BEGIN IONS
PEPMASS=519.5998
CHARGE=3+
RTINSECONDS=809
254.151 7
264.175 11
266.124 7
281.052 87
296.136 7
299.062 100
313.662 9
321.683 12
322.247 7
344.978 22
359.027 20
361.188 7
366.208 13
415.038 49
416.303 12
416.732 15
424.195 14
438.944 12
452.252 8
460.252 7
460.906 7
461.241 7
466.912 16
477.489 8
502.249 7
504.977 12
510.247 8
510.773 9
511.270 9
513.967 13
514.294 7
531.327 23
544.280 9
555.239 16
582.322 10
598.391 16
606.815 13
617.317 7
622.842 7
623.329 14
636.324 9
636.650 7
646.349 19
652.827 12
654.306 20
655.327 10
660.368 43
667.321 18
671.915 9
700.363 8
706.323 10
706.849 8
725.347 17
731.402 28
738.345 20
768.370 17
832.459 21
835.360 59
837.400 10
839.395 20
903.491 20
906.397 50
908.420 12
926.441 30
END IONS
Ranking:
- SAHQMVATAEDLKR | 99%
Chemical formula: C64H109N21O22S | Theoretical neutral mass: 1555.7777 Da | Share of listed intensity explained: 26% | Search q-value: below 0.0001 | From protein: Methionine synthase (metH, Q1DAW7) | Taxon: Myxococcus xanthus | Precursor neutral mass: 1555.778 Da
Peak annotations: b3+ at 296.14, y5-H2O++ at 321.68, y6++ at 366.21, y3+ at 416.30, y7++ at 416.73, b4+ at 424.20, y8++ at 452.25, y12+++ at 466.91, y4-NH3+ at 514.29, y4+ at 531.33, b5+ at 555.24, b6+ at 654.31, y5+ at 660.37, b7+ at 725.35, y6+ at 731.40, y7+ at 832.46, y8+ at 903.49

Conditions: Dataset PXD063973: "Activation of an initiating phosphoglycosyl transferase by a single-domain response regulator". Source species: Myxococcus xanthus DK 1622. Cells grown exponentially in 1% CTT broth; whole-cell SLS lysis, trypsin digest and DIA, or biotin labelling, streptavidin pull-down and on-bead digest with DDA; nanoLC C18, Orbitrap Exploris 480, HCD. Sample conditions: strain: DK1622 background; material: cells. Digest: trypsin. Peptides were fragmented with HCD and the spectra were recorded on Orbitrap Exploris 480.